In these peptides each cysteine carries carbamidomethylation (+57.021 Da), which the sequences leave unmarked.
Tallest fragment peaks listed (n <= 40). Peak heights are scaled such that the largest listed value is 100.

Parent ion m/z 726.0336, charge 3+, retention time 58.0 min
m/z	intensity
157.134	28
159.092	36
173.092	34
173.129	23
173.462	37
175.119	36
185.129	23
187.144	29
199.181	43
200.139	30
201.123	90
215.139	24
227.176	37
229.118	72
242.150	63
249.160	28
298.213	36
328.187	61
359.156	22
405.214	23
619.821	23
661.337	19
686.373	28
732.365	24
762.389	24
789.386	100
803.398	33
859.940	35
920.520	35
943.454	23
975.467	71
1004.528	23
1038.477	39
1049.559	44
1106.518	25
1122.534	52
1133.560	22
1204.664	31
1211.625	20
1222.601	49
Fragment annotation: 175.119 -> y1, 859.940 -> y15++, 173.092 -> b2, 803.398 -> y14++, 762.389 -> y6, 943.454 -> b18-NH3++, 359.156 -> b4, 1133.560 -> y9, 661.337 -> y5
Candidates:
1. TAADVLSGQSLEEITYHSVR 0.90
Mods: none
Theoretical neutral mass: 2175.0808 Da
Precursor error: -0.8 ppm
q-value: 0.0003

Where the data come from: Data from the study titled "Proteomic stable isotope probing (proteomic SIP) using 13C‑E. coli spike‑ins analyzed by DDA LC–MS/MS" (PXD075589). The digestion used trypsin. Data were collected with HCD fragmentation on Orbitrap Fusion.